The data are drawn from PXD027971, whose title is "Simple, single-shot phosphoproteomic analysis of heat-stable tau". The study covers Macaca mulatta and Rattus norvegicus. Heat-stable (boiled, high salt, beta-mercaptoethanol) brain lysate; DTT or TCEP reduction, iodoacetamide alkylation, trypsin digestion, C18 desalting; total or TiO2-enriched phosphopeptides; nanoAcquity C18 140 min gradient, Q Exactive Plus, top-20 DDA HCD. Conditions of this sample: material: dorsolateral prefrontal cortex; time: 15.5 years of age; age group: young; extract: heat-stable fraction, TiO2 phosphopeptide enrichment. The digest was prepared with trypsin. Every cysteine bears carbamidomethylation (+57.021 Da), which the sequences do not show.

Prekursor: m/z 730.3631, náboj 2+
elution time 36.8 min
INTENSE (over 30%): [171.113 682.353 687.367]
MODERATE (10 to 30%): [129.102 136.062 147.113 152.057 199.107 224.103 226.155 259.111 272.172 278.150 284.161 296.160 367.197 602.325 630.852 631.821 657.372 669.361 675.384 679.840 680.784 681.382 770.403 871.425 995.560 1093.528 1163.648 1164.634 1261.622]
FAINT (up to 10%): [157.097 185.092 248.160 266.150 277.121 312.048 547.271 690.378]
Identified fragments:
147.11: y1
248.16: y2
687.37: y7
1093.53: y10
547.27: y10 2+
1261.62: y12
679.84: y13 2+
199.11: b2
296.16: b3
367.20: b4
129.10: y1-H2O
669.36: y7-H2O
770.40: y8-H3PO4
995.56: y10-H3PO4
1163.65: y12-H3PO4
630.85: y13-H3PO4 2+
278.15: b3-H2O
675.38: b7-H3PO4
171.11: a2
157.10: int(PS-CO)
185.09: int(PS)
226.16: int(PK)
266.15: int(PPA)
Proposed sequence: TPPAPKT[Phospho]PPSSATK, confident, 98%
Molecular formula: C61H103N16O23P
Calculated mass: 1458.7120 Da
Bond coverage: 7 of 13
Precursor neutral mass: 1458.712 Da
Stretches of unproven order: P5-T7, P8-A12